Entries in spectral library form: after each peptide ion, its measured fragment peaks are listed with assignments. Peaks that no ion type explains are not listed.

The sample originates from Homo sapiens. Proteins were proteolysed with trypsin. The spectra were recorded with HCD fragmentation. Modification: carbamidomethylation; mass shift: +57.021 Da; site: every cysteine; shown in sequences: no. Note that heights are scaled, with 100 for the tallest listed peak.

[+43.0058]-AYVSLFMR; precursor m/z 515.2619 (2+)
72.081 Th, 9 [immonium V]
86.097 Th, 2 [immonium L/I]
87.056 Th, 7 [a1]
115.051 Th, 9 [b1]
120.081 Th, 2 [immonium F]
136.076 Th, 100 [immonium Y]
175.119 Th, 9 [y1]
250.119 Th, 2 [a2]
278.114 Th, 35 [b2]
289.133 Th, 6 [y2-NH3]
306.158 Th, 2 [y2]
348.190 Th, 3 [int. SLF]
377.182 Th, 3 [b3]
436.202 Th, 7 [y3-NH3]
446.204 Th, 2 [b4-H2O]
453.227 Th, 10 [y3]
566.313 Th, 11 [y4]
653.345 Th, 67 [y5]
752.412 Th, 26 [y6]
915.470 Th, 5 [y7]
How sure: confident, 99%

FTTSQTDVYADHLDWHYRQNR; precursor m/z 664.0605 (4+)
221.129 Th, 70 [a2]
231.113 Th, 30 [b2-H2O]
249.124 Th, 31 [b2]
332.161 Th, 17 [b3-H2O]
475.570 Th, 11 [y10^3]
530.266 Th, 61 [y7^2]
537.592 Th, 10 [y12^3]
587.778 Th, 12 [y8^2]
591.946 Th, 10 [y13^3]
592.282 Th, 17 [y13^3 13C]
624.965 Th, 11 [y14^3]
625.301 Th, 14 [y14^3 13C]
644.323 Th, 21 [y9^2]
712.851 Th, 96 [y10^2]
770.365 Th, 30 [y11^2]
770.865 Th, 31 [y11^2 13C]
797.367 Th, 12 [y12-NH3^2]
805.881 Th, 65 [y12^2]
806.389 Th, 80 [y12^2 13C]
878.907 Th, 9 [y13-NH3^2]
887.416 Th, 100 [y13^2]
936.948 Th, 34 [y14^2]
937.448 Th, 49 [y14^2 13C]
994.461 Th, 54 [y15^2]
1036.478 Th, 10 [y16-NH3^2]
1044.988 Th, 65 [y16^2]
1059.525 Th, 34 [y7]
1109.013 Th, 9 [y17^2]
1152.526 Th, 10 [y18^2]
How sure: confident, 99%

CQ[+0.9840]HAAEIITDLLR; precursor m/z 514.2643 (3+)
158.092 Th, 2 [y1-NH3]
175.119 Th, 13 [y1]
187.144 Th, 2 [int. IT-CO]
189.087 Th, 2 [int. TD-CO]
197.128 Th, 1 [int. IT-H2O]
199.181 Th, 3 [int. II-CO]
201.123 Th, 4 [int. DL-CO]
209.104 Th, 3 [int. HA]
215.139 Th, 3 [int. IT]
217.082 Th, 4 [int. TD]
227.175 Th, 2 [int. II]
229.118 Th, 2 [int. DL]
271.176 Th, 5 [y2-NH3]
280.141 Th, 2 [int. HAA]
288.203 Th, 6 [y2]
309.185 Th, 2 [y5^2]
330.166 Th, 6 [int. ITD]
349.631 Th, 3 [b6^2]
384.261 Th, 2 [y3-NH3]
401.287 Th, 31 [y3]
406.174 Th, 2 [b7^2]
409.129 Th, 4 [b3-H2O]
409.184 Th, 6 [int. Q[+0.9840]HAA]
427.139 Th, 13 [b3]
443.249 Th, 2 [int. IITD]
470.182 Th, 2 [a4]
480.165 Th, 2 [b4-H2O]
481.154 Th, 1 [b4-NH3]
498.177 Th, 14 [b4]
499.287 Th, 1 [y4-NH3]
516.314 Th, 30 [y4]
541.217 Th, 1 [a5]
551.203 Th, 2 [b5-H2O]
552.193 Th, 1 [b5-NH3]
569.214 Th, 15 [b5]
599.350 Th, 2 [y5-H2O]
600.333 Th, 3 [y5-NH3]
617.361 Th, 100 [y5]
670.261 Th, 5 [a6]
680.245 Th, 4 [b6-H2O]
698.256 Th, 58 [b6]
712.436 Th, 4 [y6-H2O]
730.446 Th, 28 [y6]
783.344 Th, 7 [a7]
793.328 Th, 3 [b7-H2O]
811.340 Th, 39 [b7]
843.531 Th, 3 [y7]
924.424 Th, 2 [b8]
How sure: confident, 99%

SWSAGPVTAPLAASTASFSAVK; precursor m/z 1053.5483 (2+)
147.113 Th, 3 [y1]
159.092 Th, 6 [immonium W]
246.124 Th, 4 [a2]
254.150 Th, 3 [int. GPV]
274.119 Th, 9 [b2]
298.176 Th, 3 [int. PVT]
325.187 Th, 3 [int. AGPV]
343.141 Th, 5 [b3-H2O]
361.151 Th, 3 [b3]
369.214 Th, 3 [int. PVTA]
404.251 Th, 4 [y4]
414.178 Th, 7 [b4-H2O]
471.199 Th, 7 [b5-H2O]
489.210 Th, 3 [b5]
568.251 Th, 3 [b6-H2O]
625.344 Th, 3 [y13^2]
638.352 Th, 5 [y6]
657.336 Th, 3 [a7]
667.320 Th, 4 [b7-H2O]
685.330 Th, 4 [b7]
709.390 Th, 2 [y7]
768.368 Th, 4 [b8-H2O]
786.380 Th, 5 [b8]
809.447 Th, 13 [y17^2]
810.438 Th, 4 [y8]
837.959 Th, 5 [y18^2]
839.405 Th, 10 [b9-H2O]
857.415 Th, 7 [b9]
897.469 Th, 8 [y9]
916.995 Th, 4 [y20^2]
968.506 Th, 9 [y10]
1039.544 Th, 7 [y11]
1249.680 Th, 100 [y13]
1320.717 Th, 30 [y14]
1421.764 Th, 27 [y15]
1617.886 Th, 14 [y17]
1674.906 Th, 8 [y18]
How sure: confident, 99%

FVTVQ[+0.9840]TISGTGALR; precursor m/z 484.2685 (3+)
158.092 Th, 2 [y1-NH3]
173.128 Th, 21 [int. VT-CO]
175.118 Th, 12 [y1]
201.123 Th, 17 [int. VT]
219.149 Th, 30 [a2]
247.143 Th, 15 [b2]
258.144 Th, 3 [int. ISG]
259.159 Th, 2 [y5^2]
271.175 Th, 2 [y2-NH3]
278.662 Th, 6 [y6-H2O^2]
288.201 Th, 2 [y2]
322.179 Th, 14 [y7-H2O^2]
330.177 Th, 11 [b3-H2O]
348.190 Th, 6 [b3]
359.238 Th, 6 [y3]
416.260 Th, 35 [y4]
429.246 Th, 6 [b4-H2O]
517.306 Th, 13 [y5]
556.319 Th, 6 [y6-H2O]
558.294 Th, 7 [b5-H2O]
574.330 Th, 33 [y6]
643.349 Th, 28 [y7-H2O]
659.339 Th, 13 [b6-H2O]
661.360 Th, 100 [y7]
677.350 Th, 7 [b6]
756.433 Th, 3 [y8-H2O]
774.439 Th, 5 [y8]
857.485 Th, 6 [y9-H2O]
986.525 Th, 9 [y10-H2O]
1004.529 Th, 3 [y10]
How sure: confident, 99%